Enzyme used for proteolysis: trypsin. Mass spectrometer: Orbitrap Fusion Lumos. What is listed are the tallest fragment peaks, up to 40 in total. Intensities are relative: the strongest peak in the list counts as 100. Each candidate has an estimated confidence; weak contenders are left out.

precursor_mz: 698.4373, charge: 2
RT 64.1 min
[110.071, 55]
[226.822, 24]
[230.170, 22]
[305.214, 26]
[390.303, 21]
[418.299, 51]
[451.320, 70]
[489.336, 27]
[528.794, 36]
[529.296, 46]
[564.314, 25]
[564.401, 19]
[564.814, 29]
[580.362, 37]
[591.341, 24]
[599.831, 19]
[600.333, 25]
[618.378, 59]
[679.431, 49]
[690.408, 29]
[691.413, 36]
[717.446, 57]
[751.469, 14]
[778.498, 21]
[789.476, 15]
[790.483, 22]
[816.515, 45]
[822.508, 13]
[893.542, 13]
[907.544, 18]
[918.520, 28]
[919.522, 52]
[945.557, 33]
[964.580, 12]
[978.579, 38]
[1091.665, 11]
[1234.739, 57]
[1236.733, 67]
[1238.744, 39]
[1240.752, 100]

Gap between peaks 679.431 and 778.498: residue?
The difference is 99.067, which corresponds to valine (V), residue mass 99.068.

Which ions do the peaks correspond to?
- 451.320: y(1)
- 580.362: y(2)
- 679.431: y(3)
- 778.498: y(4)
- 907.544: y(5)
- 978.579: y(6)
- 418.299: b(1)
- 489.336: b(2)
- 618.378: b(3)
- 717.446: b(4)
- 816.515: b(5)
- 945.557: b(6)
- 390.303: a(1)
- 305.214: intact tag

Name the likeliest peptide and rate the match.
(+304.21)-LAEVVEK(+304.21) (very high, 99%)
Probable second peptide in the scan: (+304.21)-TANVVEHAAAAADLK(+304.21) (3+, m/z 697.07): y(2) 564.401, b(3) 591.341, b(4) 690.408, b(5) 789.476, b(6) 918.520